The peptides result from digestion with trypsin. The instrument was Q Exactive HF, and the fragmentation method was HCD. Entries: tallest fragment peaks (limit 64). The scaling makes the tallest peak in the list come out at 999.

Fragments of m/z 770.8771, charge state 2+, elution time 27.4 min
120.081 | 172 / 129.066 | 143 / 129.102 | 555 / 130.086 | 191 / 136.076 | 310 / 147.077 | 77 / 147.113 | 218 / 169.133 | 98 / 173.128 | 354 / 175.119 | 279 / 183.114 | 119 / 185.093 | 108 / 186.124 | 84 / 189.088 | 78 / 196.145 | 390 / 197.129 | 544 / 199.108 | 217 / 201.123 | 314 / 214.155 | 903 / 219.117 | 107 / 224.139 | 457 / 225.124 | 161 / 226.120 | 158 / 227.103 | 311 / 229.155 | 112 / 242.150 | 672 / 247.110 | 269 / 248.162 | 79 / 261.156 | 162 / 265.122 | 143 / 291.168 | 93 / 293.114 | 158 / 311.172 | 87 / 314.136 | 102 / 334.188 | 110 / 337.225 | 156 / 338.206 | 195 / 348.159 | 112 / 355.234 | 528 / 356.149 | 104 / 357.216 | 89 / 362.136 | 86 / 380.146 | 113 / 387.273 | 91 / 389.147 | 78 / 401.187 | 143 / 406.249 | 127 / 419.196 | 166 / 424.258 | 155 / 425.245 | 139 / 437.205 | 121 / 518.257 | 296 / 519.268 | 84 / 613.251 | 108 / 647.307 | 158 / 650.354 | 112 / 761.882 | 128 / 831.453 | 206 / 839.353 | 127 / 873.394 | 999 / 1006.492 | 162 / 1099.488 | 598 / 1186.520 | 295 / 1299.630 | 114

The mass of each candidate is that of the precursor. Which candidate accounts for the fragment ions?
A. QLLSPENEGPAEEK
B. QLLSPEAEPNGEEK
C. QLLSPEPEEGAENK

C fits best. Ion matches (b and y): 8 for A, 8 for B and 10 for C.

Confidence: 0.99
Matched peaks: 873.394 [y8], 214.155 [a2], 242.150 [b2], 1099.488 [y10], 129.102 [y1-H2O], 355.234 [b3], 224.139 [b2-H2O], 173.128 [int. LS-CO], 201.123 [int. LS], 227.103 [int. PE], 518.257 [y5], 1186.520 [y11], 147.113 [y1], 199.108 [int. PE-CO], 338.206 [b3-NH3], 130.086 [y1-NH3], 261.156 [y2], 225.124 [b2-NH3], 647.307 [y6], 337.225 [b3-H2O], 424.258 [b4-H2O], 129.066 [int. GA], 425.245 [b4-NH3], 761.882 [p-H2O(2+)], 437.205 [y8(2+)], 183.114 [int. LS-H2O], 650.354 [b6-H2O], 185.093 [int. SP], 314.136 [int. SPE]